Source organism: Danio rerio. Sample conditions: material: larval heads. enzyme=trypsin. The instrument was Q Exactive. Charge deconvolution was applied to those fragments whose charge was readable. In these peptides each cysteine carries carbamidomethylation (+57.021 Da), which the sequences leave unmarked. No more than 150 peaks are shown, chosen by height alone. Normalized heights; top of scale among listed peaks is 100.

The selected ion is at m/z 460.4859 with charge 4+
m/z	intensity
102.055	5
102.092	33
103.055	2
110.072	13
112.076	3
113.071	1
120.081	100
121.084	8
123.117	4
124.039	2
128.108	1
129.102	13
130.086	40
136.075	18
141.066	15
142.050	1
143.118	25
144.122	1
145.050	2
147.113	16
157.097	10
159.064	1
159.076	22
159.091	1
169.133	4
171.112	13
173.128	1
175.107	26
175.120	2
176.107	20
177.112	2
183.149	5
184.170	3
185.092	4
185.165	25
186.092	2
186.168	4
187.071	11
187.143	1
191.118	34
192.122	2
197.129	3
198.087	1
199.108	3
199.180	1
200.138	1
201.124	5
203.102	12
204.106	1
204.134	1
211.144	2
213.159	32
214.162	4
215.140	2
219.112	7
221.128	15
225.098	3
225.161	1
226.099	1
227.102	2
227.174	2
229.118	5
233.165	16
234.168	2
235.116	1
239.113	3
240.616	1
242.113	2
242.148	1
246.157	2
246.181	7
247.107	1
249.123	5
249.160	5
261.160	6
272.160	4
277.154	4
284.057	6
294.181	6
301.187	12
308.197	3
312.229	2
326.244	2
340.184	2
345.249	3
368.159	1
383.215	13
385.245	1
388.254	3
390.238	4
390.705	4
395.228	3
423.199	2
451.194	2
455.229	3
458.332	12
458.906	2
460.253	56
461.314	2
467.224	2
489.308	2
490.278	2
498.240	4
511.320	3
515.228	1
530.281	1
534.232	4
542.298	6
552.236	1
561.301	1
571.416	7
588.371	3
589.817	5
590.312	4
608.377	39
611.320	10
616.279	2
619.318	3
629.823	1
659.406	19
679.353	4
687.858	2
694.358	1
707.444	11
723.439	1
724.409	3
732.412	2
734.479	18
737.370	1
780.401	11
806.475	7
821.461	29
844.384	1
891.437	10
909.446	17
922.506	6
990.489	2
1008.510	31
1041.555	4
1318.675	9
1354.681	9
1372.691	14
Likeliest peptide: AFFTPESHTPILDHAR 99%
PTMs: none
Calculated monoisotopic mass: 1837.9111 Da
Matched intensity: 24%
Cleavages seen: 11 of 15
Source protein: Nebulin isoform X1 (neb, A0AC58GGB3)
Protein positions: 4932-4947
Residues the ladder does not order: A1-F2, P5-H8
Peak identities:
102.055 immonium E
110.072 immonium H
120.081 immonium F
121.084 immonium F+i
175.120 y1
191.118 a2
192.122 a2+i
219.112 b2
240.616 y4-H2O²⁺
246.157 y2
383.215 y3
423.199 internal-SHTP
451.194 internal-PESH
467.224 b4
498.240 y4
552.236 internal-PESHT
611.320 y5
724.409 y6
737.370 y13²⁺
821.461 y7
922.506 y8
1041.555 y9-H2O
1354.681 y12-H2O
1372.691 y12